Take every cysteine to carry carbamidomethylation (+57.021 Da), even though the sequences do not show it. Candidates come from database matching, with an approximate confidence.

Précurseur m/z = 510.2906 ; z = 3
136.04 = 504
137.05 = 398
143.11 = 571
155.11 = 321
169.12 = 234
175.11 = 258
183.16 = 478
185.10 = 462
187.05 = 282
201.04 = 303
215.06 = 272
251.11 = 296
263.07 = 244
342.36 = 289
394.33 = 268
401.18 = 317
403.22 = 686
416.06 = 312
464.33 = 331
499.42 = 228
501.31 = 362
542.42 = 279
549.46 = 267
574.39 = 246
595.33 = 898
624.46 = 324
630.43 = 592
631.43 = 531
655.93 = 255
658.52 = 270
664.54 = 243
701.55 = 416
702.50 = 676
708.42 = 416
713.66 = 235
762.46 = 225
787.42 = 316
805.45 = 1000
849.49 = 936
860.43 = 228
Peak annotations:
ion	m/z
immonium Y	136.04
y1	155.11
a2	185.10
y6^2+	394.33
y4-18	549.46
y5	624.46
y10^2+	630.43
y6	787.42
Possible identities:
1) VLGTEELYGYLK[+8.0142]K[+8.0142] | 70%

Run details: The sample was obtained from Homo sapiens. Sample conditions: strain: HEK293 Flp-In T-REx; material: whole cell lysate; medium: SILAC DMEM high glucose with 10% dialyzed FBS; time: 72 h after siRNA transfection; silac mix: TRABD siRNA versus non-targeting siRNA. Digestion: trypsin. The peptide ions were fragmented by HCD; the mass spectrometer was Orbitrap Ascend. Fragment tolerance: 0.5 m/z.